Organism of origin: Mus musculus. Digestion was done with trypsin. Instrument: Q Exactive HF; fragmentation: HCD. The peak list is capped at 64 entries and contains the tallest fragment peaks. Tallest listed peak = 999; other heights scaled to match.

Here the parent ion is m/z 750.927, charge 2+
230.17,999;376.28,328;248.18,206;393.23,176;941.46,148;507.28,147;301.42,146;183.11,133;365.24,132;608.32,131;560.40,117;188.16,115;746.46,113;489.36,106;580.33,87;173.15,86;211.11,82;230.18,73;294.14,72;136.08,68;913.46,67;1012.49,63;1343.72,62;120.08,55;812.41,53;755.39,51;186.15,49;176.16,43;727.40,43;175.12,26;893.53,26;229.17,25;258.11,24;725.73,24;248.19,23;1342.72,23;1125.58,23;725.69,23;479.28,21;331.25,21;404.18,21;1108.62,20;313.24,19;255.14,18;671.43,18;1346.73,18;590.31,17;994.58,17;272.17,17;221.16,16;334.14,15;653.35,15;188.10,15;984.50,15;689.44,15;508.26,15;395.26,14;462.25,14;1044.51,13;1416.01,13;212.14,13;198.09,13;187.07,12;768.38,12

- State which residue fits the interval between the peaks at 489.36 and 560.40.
  The separation is 71.04, consistent with alanine (A) at residue mass 71.04.

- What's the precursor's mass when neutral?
  1499.839 Da [(m/z − 1.00728) × 2].

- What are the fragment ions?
  120.08 is imm(F), 136.08 is imm(Y), 187.07 is int. GE, 230.17 is whole tag, 258.11 is int. GEA, 334.14 is int. FGE, 365.24 is a1, 376.28 is y1, 393.23 is b1, 479.28 is a2, 489.36 is y2, 507.28 is b2, 560.40 is y3, 580.33 is a3, 590.31 is b3-H2O, 608.32 is b3, 671.43 is y4-H2O, 689.44 is y4, 727.40 is a4, 746.46 is y5, 755.39 is b4, 812.41 is b5, 893.53 is y6, 913.46 is a6, 941.46 is b6, 984.50 is a7, 994.58 is y7, 1012.49 is b7, 1108.62 is y8, 1125.58 is b8

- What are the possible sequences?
  (tmt)-YNTFGEALK(tmt)
Conf.: firm
Runners-up: nothing close

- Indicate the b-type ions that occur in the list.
  b1, b2, b3, b4, b5, b6, b7 and b8.

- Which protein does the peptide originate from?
  Carbonic anhydrase 3 (Ca3, P16015), residues 127 to 135.